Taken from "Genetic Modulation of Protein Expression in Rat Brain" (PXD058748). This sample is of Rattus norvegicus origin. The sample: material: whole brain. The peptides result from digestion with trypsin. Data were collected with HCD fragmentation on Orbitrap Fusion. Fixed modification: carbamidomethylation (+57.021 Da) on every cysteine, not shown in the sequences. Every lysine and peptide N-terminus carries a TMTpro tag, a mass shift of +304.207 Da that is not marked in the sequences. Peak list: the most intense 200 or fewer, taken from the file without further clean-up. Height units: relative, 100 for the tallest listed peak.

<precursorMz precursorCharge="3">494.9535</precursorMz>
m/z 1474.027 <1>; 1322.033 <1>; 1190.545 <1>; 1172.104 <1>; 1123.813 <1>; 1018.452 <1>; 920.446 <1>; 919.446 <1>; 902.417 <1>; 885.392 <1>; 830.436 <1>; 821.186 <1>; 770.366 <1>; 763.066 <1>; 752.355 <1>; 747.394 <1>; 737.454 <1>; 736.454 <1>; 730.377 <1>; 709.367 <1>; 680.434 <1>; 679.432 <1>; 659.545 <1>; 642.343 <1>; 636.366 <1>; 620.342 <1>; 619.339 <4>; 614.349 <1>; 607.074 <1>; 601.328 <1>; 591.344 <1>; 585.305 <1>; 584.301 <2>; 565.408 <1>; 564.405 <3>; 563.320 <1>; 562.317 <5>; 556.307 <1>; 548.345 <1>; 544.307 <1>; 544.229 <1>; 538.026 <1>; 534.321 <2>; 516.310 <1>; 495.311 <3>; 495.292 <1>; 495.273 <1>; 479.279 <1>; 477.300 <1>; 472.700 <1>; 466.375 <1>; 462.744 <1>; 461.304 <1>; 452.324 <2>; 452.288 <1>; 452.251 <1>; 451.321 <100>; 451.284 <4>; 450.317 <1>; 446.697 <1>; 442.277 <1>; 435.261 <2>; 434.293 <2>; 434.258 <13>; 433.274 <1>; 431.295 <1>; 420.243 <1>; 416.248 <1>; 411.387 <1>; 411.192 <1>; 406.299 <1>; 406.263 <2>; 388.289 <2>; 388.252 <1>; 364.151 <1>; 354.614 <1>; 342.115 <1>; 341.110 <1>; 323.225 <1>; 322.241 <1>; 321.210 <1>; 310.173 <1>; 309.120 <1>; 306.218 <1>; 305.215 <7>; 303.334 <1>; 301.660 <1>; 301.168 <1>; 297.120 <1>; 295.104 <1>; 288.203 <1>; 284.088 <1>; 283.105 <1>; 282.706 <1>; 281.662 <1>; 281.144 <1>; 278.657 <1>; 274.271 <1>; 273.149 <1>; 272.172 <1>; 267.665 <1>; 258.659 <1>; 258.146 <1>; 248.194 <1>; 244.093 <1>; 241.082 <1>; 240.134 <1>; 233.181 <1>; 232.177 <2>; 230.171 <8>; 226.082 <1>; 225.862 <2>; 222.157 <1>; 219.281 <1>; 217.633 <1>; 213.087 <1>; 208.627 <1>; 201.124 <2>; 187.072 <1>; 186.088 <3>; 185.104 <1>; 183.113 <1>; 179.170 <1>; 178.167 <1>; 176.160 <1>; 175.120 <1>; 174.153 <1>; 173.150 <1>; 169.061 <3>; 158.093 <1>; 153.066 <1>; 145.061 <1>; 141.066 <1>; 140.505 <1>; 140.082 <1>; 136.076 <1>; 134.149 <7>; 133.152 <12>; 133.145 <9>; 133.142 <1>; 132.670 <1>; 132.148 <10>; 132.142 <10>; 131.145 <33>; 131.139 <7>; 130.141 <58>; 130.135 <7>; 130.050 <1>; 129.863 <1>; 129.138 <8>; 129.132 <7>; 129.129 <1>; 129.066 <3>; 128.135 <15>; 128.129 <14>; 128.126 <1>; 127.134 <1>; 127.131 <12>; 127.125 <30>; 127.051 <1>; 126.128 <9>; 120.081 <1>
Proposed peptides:
- EQGQGDLK (prob. 0.99)
Formula: C51[13C]14H109N13[15N]4O21
Calculated mass: 1481.8335 Da
Cleavages seen: 7 of 7
Measured neutral mass: 1481.839 Da
Residues the ladder does not order: none
Assigned peaks:
126.128 → tag reporter
127.125 → tag reporter
127.131 → tag reporter
127.134 → tag reporter
128.126 → tag reporter
128.129 → tag reporter
128.135 → tag reporter
129.129 → tag reporter
129.132 → tag reporter
129.138 → tag reporter
130.135 → tag reporter
130.141 → tag reporter
131.139 → tag reporter
131.145 → tag reporter
132.142 → tag reporter
132.148 → tag reporter
133.142 → tag reporter
133.145 → tag reporter
133.152 → tag reporter
134.149 → tag reporter
158.093 → internal-QG-28
186.088 → internal-QG
282.706 → y_2^2
305.215 → whole tag
306.218 → whole tag+i
406.263 → a_1
434.258 → b_1
434.293 → y_1-17
435.261 → b_1+i
451.321 → y_1
452.324 → y_1+i
534.321 → a_2
544.307 → b_2-18
562.317 → b_2
563.320 → b_2+i
564.405 → y_2
565.408 → y_2+i
591.344 → a_3
601.328 → b_3-18
619.339 → b_3
620.342 → b_3+i
679.432 → y_3
680.434 → y_3+i
730.377 → b_4-17
736.454 → y_4
737.454 → y_4+i
747.394 → b_4
902.417 → b_6-17
919.446 → b_6
920.446 → b_6+i